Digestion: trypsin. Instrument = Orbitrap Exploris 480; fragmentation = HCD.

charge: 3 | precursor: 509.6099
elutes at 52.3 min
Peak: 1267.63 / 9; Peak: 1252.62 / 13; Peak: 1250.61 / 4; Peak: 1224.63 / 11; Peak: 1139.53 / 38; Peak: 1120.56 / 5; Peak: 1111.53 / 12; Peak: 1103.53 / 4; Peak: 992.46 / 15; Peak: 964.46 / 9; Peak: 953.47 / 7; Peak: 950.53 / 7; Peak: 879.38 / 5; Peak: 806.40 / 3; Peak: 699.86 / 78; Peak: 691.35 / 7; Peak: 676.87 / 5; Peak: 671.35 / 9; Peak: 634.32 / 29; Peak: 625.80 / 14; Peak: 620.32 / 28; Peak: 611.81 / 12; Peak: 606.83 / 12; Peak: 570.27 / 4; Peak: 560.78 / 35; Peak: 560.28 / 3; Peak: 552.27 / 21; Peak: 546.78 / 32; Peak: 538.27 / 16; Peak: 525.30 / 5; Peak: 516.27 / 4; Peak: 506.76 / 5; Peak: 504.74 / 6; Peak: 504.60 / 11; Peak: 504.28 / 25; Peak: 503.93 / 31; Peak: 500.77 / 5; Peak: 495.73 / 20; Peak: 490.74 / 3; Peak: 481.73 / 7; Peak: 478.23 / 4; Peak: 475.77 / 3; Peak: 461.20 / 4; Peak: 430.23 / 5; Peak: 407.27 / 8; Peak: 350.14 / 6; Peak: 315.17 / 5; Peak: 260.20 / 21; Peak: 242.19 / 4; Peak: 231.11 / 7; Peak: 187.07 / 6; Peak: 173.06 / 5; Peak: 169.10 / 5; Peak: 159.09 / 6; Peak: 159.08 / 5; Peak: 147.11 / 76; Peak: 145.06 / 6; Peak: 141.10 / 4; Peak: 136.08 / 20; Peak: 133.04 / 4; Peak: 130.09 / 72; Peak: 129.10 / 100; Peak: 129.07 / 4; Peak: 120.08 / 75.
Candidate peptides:
* KGEYVNRC(cam)LFIK (0.99)
Elemental formula: C69H111N19O18S
Monoisotopic mass: 1525.8075 Da
Explained intensity: 69%
Backbone bonds with an ion: 8 of 11
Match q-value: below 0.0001
Ions assigned: 147.11 (y1) | 260.20 (y2) | 407.27 (y3) | 950.53 (y7) | 475.77 (y7++) | 525.30 (y8++) | 606.83 (y9++) | 671.35 (y10++) | 699.86 (y11++) | 315.17 (b3) | 478.23 (b4) | 1120.56 (b9) | 560.78 (b9++) | 1267.63 (b10) | 634.32 (b10++) | 129.10 (y1-H2O) | 130.09 (y1-NH3) | 242.19 (y2-H2O) | 169.10 (b2-NH3) | 461.20 (b4-NH3) | 560.28 (b5-NH3) | 495.73 (b8-NH3++) | 1103.53 (b9-NH3) | 552.27 (b9-NH3++) | 1250.61 (b10-NH3) | 625.80 (b10-NH3++) | 503.93 (p-NH3+++) | 159.08 (internal-GE-CO) | 187.07 (internal-GE) | 350.14 (internal-GEY) | 120.08 (imm F) | 133.04 (imm C(cam)) | 136.08 (imm Y)